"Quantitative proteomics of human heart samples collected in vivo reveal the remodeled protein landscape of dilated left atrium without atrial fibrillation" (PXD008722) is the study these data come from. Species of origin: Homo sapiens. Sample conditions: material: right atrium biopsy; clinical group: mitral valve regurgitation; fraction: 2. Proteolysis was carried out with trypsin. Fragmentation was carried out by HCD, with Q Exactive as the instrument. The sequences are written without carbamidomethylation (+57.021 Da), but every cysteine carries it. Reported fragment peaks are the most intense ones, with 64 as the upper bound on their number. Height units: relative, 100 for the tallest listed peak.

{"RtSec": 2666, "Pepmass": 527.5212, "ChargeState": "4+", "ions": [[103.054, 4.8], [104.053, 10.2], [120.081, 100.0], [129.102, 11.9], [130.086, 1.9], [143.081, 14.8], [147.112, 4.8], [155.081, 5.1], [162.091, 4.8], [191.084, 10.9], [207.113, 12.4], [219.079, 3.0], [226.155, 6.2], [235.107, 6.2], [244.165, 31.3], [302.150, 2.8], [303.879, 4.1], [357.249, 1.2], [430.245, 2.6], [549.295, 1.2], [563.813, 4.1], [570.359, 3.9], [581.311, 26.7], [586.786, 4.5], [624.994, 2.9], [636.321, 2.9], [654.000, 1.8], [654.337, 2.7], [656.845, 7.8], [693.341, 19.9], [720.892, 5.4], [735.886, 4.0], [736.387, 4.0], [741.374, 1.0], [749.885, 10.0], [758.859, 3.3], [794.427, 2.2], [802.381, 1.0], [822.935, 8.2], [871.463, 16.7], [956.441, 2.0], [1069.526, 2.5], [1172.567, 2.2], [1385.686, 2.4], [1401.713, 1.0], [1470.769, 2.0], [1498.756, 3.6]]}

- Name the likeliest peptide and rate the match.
  FSMPGFKGEGREVDVNLPK
Estimated probability: 99%
Could also be: -

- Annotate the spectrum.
  - y1, 147.112
- y2, 244.165
- y3, 357.249
- y5, 570.359
- y10++, 563.813
- y12++, 656.845
- y13++, 720.892
- y14++, 794.427
- y15++, 822.935
- y16++, 871.463
- y16+++, 581.311
- y17+++, 624.994
- y18+++, 654.000
- b2, 235.107
- y1-H2O, 129.102
- y1-NH3, 130.086
- y2-H2O, 226.155
- a2, 207.113
- internal PG, 155.081
- internal SM-CO, 191.084
- internal SM, 219.079
- internal PGF, 302.150
- internal PGFK, 430.245
- M immonium, 104.053
- F immonium, 120.081
- y18+++ isotope, 654.337

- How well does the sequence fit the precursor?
  Theory gives m/z 527.5215; the error is then -0.5 ppm.

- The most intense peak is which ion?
  Peak m/z 120.081 -> F immonium: the immonium ion of phenylalanine.

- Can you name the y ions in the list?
  y1, y2, y3, y5, y10, y12, y13, y14, y15, y16, y17 and y18.

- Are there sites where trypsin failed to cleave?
  2 left uncut: after K7 and R11.